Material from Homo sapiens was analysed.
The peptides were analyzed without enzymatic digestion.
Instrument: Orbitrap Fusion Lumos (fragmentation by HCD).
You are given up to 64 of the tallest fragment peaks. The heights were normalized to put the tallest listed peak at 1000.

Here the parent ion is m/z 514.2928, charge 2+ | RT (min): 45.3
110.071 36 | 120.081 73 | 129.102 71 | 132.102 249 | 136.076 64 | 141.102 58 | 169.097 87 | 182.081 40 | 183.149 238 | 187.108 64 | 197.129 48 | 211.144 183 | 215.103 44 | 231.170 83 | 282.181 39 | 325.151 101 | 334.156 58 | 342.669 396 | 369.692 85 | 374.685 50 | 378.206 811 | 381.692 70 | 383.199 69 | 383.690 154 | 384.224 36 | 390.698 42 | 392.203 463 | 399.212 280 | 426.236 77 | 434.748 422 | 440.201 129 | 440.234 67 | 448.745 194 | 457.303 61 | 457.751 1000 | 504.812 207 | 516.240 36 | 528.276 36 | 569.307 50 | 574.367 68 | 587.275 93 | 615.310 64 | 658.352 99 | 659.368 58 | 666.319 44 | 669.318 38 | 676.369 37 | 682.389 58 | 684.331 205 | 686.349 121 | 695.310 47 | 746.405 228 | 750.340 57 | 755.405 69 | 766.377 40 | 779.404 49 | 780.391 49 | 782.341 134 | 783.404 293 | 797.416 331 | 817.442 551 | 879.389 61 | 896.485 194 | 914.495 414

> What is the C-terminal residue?
Leucine or isoleucine (L/I).

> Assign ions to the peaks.
mz,ion
132.10,y1 +L
231.17,y2 +V
659.37,y6
746.41,y7 +S
817.44,y8 +A
914.50,y9 +P
457.75,y9++
211.14,b2 +LP
282.18,b3 +A
682.39,b7
797.42,b8 +D
399.21,b8++
896.49,b9 +V
448.75,b9++
779.40,b8-H2O
780.39,b8-NH3
390.70,b8-NH3++
440.23,b9-NH3++
183.15,a2
141.10,int PA-CO
169.10,int PA
187.11,int DV-CO
215.10,int DV
384.22,int PASK
569.31,int PASKAN

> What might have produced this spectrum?
LPASKANDVL
Posterior probability: 0.99

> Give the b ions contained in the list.
b2, b3, b7, b8 and b9.